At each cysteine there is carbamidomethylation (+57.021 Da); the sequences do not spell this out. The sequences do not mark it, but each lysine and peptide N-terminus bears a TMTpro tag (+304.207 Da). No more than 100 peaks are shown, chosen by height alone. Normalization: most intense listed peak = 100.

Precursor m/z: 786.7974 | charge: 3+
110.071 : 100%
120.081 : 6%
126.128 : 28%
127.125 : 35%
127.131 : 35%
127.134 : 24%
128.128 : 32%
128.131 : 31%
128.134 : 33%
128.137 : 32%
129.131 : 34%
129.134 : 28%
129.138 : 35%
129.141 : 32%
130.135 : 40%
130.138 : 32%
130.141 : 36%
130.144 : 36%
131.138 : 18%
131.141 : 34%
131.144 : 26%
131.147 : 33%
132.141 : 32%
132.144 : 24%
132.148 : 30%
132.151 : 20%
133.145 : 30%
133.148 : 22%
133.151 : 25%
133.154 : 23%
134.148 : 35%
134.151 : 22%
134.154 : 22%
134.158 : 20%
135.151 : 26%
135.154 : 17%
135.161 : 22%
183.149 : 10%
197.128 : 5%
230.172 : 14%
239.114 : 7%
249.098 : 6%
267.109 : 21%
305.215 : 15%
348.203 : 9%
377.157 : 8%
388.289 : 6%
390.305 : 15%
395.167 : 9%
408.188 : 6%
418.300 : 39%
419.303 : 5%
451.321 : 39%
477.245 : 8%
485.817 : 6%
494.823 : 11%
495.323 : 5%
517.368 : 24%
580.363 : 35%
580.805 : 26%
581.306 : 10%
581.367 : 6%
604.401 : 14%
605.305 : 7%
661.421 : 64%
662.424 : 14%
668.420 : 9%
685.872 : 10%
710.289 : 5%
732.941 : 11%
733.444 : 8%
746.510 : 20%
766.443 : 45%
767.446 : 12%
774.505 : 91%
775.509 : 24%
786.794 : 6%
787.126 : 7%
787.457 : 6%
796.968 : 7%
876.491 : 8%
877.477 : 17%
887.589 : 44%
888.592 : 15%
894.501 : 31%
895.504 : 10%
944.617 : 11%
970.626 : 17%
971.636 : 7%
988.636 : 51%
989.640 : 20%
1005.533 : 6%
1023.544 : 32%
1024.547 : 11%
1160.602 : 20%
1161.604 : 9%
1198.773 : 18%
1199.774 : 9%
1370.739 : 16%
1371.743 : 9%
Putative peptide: IVSGIITPIHEQWEK (almost certain, 99%)
Error: +4.2 ppm | Backbone bonds with an ion: 13 of 14 | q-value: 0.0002 | Source protein: Proteasome inhibitor PI31 subunit (PSMF1, Q92530) | Protein positions: 134-148 | Species: Homo sapiens | Measured neutral mass: 2357.370 Da | Residues whose order the peaks leave open: P8-I9
Peak identities:
- immonium H, 110.071
- b5, 774.505
- b4, 661.421
- b7, 988.636
- y3, 766.443
- b6, 887.589
- reporter ion, 130.135
- y1, 451.321
- b1, 418.300
- reporter ion, 130.144
- reporter ion, 130.141
- reporter ion, 134.148
- reporter ion, 127.131
- reporter ion, 129.138
- y2, 580.363
- reporter ion, 127.125
- reporter ion, 131.141
- reporter ion, 129.131
- reporter ion, 128.134
- reporter ion, 131.147
- reporter ion, 128.128
- reporter ion, 128.137
- reporter ion, 132.141
- y5, 1023.544
- reporter ion, 129.141
- reporter ion, 130.138
- reporter ion, 128.131
- y4, 894.501
- reporter ion, 133.145
- reporter ion, 132.148
- reporter ion, 126.128
- reporter ion, 129.134
- reporter ion, 135.151
- y6++, 580.805
- reporter ion, 131.144
- reporter ion, 133.151
- b2, 517.368
- b5 isotope, 775.509
- reporter ion, 132.144
- reporter ion, 127.134
- reporter ion, 133.154
- reporter ion, 134.151
- reporter ion, 133.148
- reporter ion, 135.161
- reporter ion, 134.154
- internal HE, 267.109
- reporter ion, 134.158
- b7 isotope, 989.640
- reporter ion, 132.151
- a5, 746.510
- y6, 1160.602
- b9, 1198.773
- reporter ion, 131.138
- y4-NH3, 877.477
- reporter ion, 135.154
- b7-H2O, 970.626
- y8, 1370.739
- b6 isotope, 888.592
- whole tag, 305.215
- a1, 390.305
- b4 isotope, 662.424
- b3, 604.401
- y3 isotope, 767.446
- y5 isotope, 1024.547
- b11++, 732.941
- y6++ isotope, 581.306
- y4 isotope, 895.504
- y8++, 685.872
- internal HEQ, 395.167
- y6 isotope, 1161.604
- internal PIH, 348.203
- y8 isotope, 1371.743
- b10++, 668.420
- b9 isotope, 1199.774
- internal HEQ-H2O, 377.157
- b11++ isotope, 733.444
- y4-H2O, 876.491
- internal PIHE, 477.245
- b12++, 796.968
- internal HE-CO, 239.114
- internal PIHEQ, 605.305
- b7-H2O isotope, 971.636
- parent+++ isotope, 787.126
- parent+++, 786.794
- parent+++ 2nd isotope, 787.457
- y5-H2O, 1005.533
- internal HE-H2O, 249.098
- y2 isotope, 581.367
- b1 isotope, 419.303

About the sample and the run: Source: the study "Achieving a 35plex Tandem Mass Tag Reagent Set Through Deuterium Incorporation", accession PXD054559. Sample source (organism): Homo sapiens. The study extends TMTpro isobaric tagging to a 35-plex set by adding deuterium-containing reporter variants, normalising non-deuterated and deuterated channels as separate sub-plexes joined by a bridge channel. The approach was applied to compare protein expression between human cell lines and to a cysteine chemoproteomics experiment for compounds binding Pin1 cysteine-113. Cell lysis in 8 M urea/EPPS, reduction (TCEP), alkylation (iodoacetamide), chloroform-methanol precipitation, Lys-C/trypsin digestion, TMTpro/TMTproD labelling with bridge channel, pooling, Sep-Pak desalting; Orbitrap Exploris 480 / Eclipse LC-MS/MS. Experimental condition: material: cells. Proteolysis: trypsin. Fragmentation = HCD.